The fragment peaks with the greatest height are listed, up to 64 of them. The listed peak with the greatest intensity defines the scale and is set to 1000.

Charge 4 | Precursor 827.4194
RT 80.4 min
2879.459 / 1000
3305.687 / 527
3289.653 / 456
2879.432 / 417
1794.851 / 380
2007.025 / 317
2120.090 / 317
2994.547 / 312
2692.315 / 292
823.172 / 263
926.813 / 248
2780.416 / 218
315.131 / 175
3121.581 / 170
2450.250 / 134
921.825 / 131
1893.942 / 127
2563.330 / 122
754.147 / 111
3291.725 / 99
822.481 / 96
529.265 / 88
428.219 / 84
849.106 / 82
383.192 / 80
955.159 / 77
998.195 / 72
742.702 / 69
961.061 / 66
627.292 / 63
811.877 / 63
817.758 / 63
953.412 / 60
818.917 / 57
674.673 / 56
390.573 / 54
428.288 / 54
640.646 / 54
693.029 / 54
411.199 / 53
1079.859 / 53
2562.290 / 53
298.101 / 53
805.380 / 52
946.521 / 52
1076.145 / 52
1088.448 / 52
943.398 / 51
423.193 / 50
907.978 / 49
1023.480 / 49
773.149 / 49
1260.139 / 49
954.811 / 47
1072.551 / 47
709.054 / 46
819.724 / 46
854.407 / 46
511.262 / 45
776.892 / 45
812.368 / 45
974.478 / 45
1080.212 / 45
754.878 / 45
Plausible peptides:
1. ANELTSELDTLILVTADHSHVFSFGGYTLR	90%
Calculated mass: 3305.6568 Da
Error: -2.5 ppm
Intensity explained: 41%
Backbone bonds with an ion: 10 of 29
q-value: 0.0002
Neutral mass: 3305.648 Da
Order not shown by the fragments: A1-N2, S6-E7, L8-L11, T15-A16, D17-R30
Peak assignments: b3-NH3 (298.10), b3 (315.13), b4 (428.22), b5 (529.27), y14++ (811.88), prec-NH3++++ (823.17), y25+++ (926.81), y27+++ (998.20), y16 (1794.85), y17 (1893.94), y18 (2007.03), y19 (2120.09), y23 (2562.29), y26 (2879.46), y28 (3121.58)

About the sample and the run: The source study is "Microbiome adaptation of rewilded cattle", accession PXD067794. Organism of origin: Bos taurus. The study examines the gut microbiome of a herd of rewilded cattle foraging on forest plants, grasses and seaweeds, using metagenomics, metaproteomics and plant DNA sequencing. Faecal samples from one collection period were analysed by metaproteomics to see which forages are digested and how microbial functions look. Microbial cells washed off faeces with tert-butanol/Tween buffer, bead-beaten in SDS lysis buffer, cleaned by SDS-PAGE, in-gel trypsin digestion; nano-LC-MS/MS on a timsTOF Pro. Sample conditions: material: feces; setting: rewilded free-ranging herd, forest and coastal foraging; extract: microbial cell protein, in-gel tryptic digest. Protein cleavage by trypsin. The data come from timsTOF Pro.